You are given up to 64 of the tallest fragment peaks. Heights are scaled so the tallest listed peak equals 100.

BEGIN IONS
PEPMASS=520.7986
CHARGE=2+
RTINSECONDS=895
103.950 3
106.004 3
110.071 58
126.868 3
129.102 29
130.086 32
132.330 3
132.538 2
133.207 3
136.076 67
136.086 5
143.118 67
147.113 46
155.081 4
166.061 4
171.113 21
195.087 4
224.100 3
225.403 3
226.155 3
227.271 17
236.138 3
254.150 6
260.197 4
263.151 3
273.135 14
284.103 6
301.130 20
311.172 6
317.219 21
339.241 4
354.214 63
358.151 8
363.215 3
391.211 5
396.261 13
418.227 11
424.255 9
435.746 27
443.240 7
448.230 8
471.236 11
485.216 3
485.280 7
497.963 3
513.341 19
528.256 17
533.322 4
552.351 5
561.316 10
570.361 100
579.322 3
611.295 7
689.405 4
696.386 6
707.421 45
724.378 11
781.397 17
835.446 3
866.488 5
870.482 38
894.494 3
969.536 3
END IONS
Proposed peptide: AVYHGPVGLK - 99%
PTMs: none; Calculated mass: 1039.5815 Da; Mass error: +1.1 ppm; Measured neutral mass: 1039.583 Da; Peptide ends: one end was not made by the enzyme; Residues whose order the peaks leave open: P6-V7
Fragment annotation: 110.071 imm H; 129.102 y1-H2O+; 130.086 y1-NH3+; 136.076 imm Y; 143.118 a2+; 147.113 y1+; 155.081 int. GP; 171.113 b2+; 195.087 int. HG; 254.150 int. GPV; 260.197 y2+; 273.135 int. YH-CO; 301.130 int. YH; 311.172 int. GPVG; 317.219 y3+; 354.214 y7++; 358.151 int. YHG; 391.211 int. HGPV; 435.746 y8++; 443.240 a4+; 471.236 b4+; 485.280 y9++; 513.341 y5+; 528.256 b5+; 570.361 y6+; 696.386 a7+; 707.421 y7+; 724.378 b7+; 781.397 b8+; 870.482 y8+

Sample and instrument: The proteins were cleaved with trypsin. Fragmentation type: HCD.